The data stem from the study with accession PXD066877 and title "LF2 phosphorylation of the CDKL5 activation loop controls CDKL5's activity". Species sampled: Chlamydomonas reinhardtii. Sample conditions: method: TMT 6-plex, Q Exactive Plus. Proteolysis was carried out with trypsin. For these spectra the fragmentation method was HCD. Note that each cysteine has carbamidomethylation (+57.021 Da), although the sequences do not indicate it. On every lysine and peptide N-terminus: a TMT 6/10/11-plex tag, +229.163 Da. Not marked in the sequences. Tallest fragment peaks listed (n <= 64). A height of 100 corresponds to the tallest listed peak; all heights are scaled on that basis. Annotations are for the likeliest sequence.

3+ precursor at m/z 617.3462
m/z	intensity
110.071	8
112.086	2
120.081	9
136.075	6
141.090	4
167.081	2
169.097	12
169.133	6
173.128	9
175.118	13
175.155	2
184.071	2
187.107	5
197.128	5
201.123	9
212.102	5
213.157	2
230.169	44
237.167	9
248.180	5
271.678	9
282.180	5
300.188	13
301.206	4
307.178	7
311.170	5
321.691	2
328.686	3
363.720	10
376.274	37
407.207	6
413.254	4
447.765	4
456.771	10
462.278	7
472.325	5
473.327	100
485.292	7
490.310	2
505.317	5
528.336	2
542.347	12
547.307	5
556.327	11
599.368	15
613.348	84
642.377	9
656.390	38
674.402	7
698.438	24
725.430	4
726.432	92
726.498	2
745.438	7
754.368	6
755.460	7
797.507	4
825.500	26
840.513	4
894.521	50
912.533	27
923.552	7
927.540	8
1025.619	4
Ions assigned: 473.327 y2 | 726.432 b6 | 613.348 b5 | 894.521 b8-H2O | 230.169 tag ion | 656.390 y5-H3PO4 | 376.274 y1 | 912.533 b8 | 825.500 b7 | 698.438 a6 | 599.368 y4-H3PO4 | 300.188 y4-H3PO4++ | 169.097 internal-VS-H2O | 542.347 y3-H3PO4 | 556.327 b4 | 173.128 internal-SL-CO | 237.167 y2++ | 201.123 internal-SL | 271.678 y3-H3PO4++ | 927.540 y8-H3PO4 | 485.292 b3 | 754.368 y5 | 187.107 internal-VS | 797.507 a7 | 840.513 y7-H3PO4 | 1025.619 b9 | 528.336 a4
Suggested sequence: PGTAGLVSLAGGS(+79.97)PK, almost certain, 99%
Modified residues: phosphorylation on S13 | Precursor error: +2.8 ppm | Share of listed intensity explained: 77% | Protein's organism: Chlamydomonas reinhardtii